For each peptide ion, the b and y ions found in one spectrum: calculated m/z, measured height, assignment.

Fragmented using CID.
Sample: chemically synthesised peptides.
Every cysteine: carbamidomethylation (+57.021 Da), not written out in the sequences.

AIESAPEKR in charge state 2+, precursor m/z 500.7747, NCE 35
175.119 103 y1
185.128 224 b2
265.158 86 y4^2
300.677 34 y5^2
303.214 758 y2
314.171 172 b3
344.193 52 y6^2
401.203 86 b4
408.714 740 y7^2
413.719 34 b8^2
432.257 86 y3
465.256 568 y8^2
472.240 465 b5
529.309 999 y4
569.293 86 b6
600.346 276 y5
687.378 810 y6
698.336 276 b7
816.421 879 y7
826.430 34 b8

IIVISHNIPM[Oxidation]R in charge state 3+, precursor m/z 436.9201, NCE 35
227.175 130 b2
326.244 30 b3
392.200 10 y6^2
419.207 70 y3
492.258 100 y8^2
532.291 20 y4
541.792 999 y9^2
598.334 30 y10^2
646.334 10 y5

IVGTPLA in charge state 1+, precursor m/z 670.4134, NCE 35
213.160 10 b2
300.192 999 y3
371.229 140 b4
401.239 30 y4
458.261 110 y5
468.282 30 b5
557.329 20 y6
581.366 200 b6

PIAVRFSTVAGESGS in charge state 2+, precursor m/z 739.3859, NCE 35
211.144 10 b2
250.103 30 y3
282.181 40 b3
379.146 20 y4
381.250 30 b4
436.167 90 y5
436.753 20 b8^2
486.287 30 b9^2
507.205 350 y6
521.806 60 b10^2
537.351 110 b5
549.265 20 y11^2
550.317 40 b11^2
598.799 10 y12^2
606.273 110 y7
614.838 509 b12^2
634.318 60 y13^2
658.354 400 b13^2
684.419 90 b6
686.865 270 b14^2
690.859 20 y14^2
707.321 100 y8
771.451 160 b7
794.353 30 y9
872.499 160 b8
941.421 60 y10
971.567 999 b9
1042.604 619 b10
1097.522 100 y11
1099.626 120 b11
1196.591 50 y12
1228.668 210 b12
1267.628 130 y13
1315.700 10 b13

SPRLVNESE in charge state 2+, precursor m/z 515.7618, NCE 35
148.060 97 y1
185.092 49 b2
235.092 658 y2
277.176 195 b5^2
334.198 49 b6^2
341.193 146 b3
364.135 122 y3
398.719 195 b7^2
423.719 171 y7^2
442.235 658 b8^2
454.277 122 b4
472.246 97 y8^2
478.178 487 y4
553.346 950 b5
577.246 49 y5
667.389 390 b6
690.330 97 y6
796.431 999 b7
846.432 73 y7
883.463 634 b8

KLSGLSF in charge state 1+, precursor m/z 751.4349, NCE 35
242.186 70 b2
253.118 110 y2
329.218 110 b3
366.202 20 y3
386.240 90 b4
499.324 999 b5
510.256 150 y5
586.356 539 b6
623.340 210 y6

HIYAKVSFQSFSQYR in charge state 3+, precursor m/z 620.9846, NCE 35
207.610 10 b3^2
251.150 130 b2
338.182 20 y2
414.214 20 b3
466.241 30 y3
473.761 10 b8^2
485.251 30 b4
531.754 10 y8^2
537.790 10 b9^2
553.273 90 y4
575.270 10 y9^2
581.306 10 b10^2
613.346 20 b5
688.852 30 y11^2
700.341 80 y5
724.370 80 y12^2
762.386 10 b13^2
787.373 190 y6
799.446 20 b7
805.902 999 y13^2
843.917 30 b14^2
862.444 270 y14^2
915.432 80 y7
1062.500 20 y8
1149.532 70 y9
1248.601 20 y10

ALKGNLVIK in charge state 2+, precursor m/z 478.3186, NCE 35
147.113 50 y1
185.128 50 b2
242.648 30 b5^2
260.197 100 y2
313.223 10 b3
359.265 20 y3
370.245 20 b4
386.258 999 y7^2
442.800 160 y8^2
472.349 10 y4
586.392 30 y5
597.372 40 b6
643.414 789 y6
696.440 160 b7
771.509 410 y7
809.524 180 b8

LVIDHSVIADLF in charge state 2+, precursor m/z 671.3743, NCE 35
213.160 10 b2
279.170 80 y2
326.244 20 b3
394.197 80 y3
439.261 30 b8^2
465.234 130 y4
474.779 20 b9^2
532.293 400 b10^2
565.298 20 y10^2
578.330 160 b5
588.835 999 b11^2
614.832 50 y11^2
764.430 180 b7
877.514 350 b8
948.551 360 b9
1016.505 10 y9
1063.578 440 b10
1129.589 40 y10
1176.662 60 b11

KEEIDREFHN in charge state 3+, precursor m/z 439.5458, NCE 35
133.061 113 y1
270.120 38 y2
351.670 358 y5^2
386.203 151 b6^2
387.187 19 b3
409.183 38 y6^2
417.188 94 y3
450.725 57 b7^2
465.725 113 y7^2
524.259 94 b8^2
530.246 509 y8^2
592.788 999 b9^2
594.768 961 y9^2
615.298 57 b5
702.332 19 y5

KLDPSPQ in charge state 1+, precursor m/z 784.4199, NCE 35
244.129 719 y2
331.161 60 y3
357.213 220 b3
428.214 999 y4
454.266 60 b4
541.298 440 b5
543.241 210 y5
638.351 60 b6
656.325 140 y6